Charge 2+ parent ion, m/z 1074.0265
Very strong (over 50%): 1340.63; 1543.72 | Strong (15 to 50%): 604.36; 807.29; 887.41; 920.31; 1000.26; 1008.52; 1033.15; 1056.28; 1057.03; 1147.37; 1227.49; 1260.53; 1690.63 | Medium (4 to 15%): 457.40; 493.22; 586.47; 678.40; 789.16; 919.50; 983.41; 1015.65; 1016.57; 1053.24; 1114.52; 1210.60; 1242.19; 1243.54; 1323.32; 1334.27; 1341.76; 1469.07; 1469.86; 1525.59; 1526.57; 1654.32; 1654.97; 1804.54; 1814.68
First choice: ITQNFPGEINLIENAC[Carbamidomethyl]NSL
Match probability: 99%
Competing matches: none in contention
Matched intensity: 80% | Bond coverage: 11 of 18 | Precursor neutral mass: 2146.038 Da
Marked peaks:
  457.40 b4+
  493.22 y4+
  604.36 b5+
  678.40 y6+
  789.16 y7-H2O+
  807.29 y7+
  887.41 b8+
  920.31 y8+
  983.41 b9-NH3+
  1000.26 b9+
  1016.57 y9-NH3+
  1033.15 y9+
  1114.52 b10+
  1147.37 y10+
  1210.60 b11-NH3+
  1227.49 b11+
  1243.54 y11-NH3+
  1260.53 y11+
  1340.63 b12+
  1341.76 b12+ iso1
  1469.86 b13+
  1525.59 y14-H2O+
  1526.57 y14-NH3+
  1543.72 y14+
  1654.97 b15+
  1690.63 y15+
  1804.54 y16+
  1814.68 b16+

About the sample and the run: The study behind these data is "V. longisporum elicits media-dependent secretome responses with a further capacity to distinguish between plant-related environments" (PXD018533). The sample analysed here came from Verticillium longisporum. The study compares the secreted proteins (exoproteome) of the vascular plant pathogen Verticillium longisporum grown in different media, including non-plant media, pectin-rich simulated xylem medium and xylem sap extracted from Brassica napus. Pre-grown mycelium was shifted into each medium for four days, and supernatant proteins were analysed by gel-based label-free LC-MS/MS. Proteins were digested with trypsin. Fragmentation: CID; instrument: LTQ Orbitrap Velos. Fragments were measured at unit resolution, so match them within 0.5 m/z.